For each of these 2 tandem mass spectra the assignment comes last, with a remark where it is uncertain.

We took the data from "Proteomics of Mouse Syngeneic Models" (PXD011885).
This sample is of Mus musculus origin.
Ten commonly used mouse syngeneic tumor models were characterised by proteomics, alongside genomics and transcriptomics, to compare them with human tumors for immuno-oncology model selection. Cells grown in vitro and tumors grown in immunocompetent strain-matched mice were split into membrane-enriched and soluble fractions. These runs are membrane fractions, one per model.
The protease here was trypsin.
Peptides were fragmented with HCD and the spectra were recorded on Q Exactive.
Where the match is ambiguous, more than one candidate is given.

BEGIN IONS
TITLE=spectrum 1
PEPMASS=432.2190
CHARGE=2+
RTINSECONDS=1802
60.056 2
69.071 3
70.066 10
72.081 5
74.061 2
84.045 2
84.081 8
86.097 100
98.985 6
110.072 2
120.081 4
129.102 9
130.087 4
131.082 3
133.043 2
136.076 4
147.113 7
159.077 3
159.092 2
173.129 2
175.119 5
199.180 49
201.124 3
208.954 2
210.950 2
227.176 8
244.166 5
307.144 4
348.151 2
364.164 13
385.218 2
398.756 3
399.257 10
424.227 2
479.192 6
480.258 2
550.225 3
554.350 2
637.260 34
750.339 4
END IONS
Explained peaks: y1+ +R 175.119, y5+ 637.260, y6+ +I 750.339, b2+ +LI 227.176, a2+ 199.180, imm. E-H2O 84.045, imm. L/I 86.097
Proposed peptide: LIAEM[Oxidation]DR
Confidence in the match: fair, 80%

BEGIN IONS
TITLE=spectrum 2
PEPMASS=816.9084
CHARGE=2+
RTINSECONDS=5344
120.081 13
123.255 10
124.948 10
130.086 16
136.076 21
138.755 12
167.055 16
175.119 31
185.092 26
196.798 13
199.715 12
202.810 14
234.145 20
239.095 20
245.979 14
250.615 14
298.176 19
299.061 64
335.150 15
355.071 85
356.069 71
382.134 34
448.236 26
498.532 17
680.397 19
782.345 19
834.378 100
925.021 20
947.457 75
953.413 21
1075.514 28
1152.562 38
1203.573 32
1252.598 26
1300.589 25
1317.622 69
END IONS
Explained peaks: y1+ +R 175.119, y2+ +C[Carbamidomethyl] 335.150, y3+ +L 448.236, y6+ +QEE 834.378, y7+ +I 947.457, y8+ +Q 1075.514, y9+ +Q 1203.573, y10+ +N 1317.622, y10-NH3+ 1300.589, b2-H2O+ 185.092, b3-H2O+ 298.176
Proposed peptide: TTLNQQIQEELC[Carbamidomethyl]R
Confidence in the match: firm, 99%
From protein: Golgb1 protein (Golgb1, B2RWW2)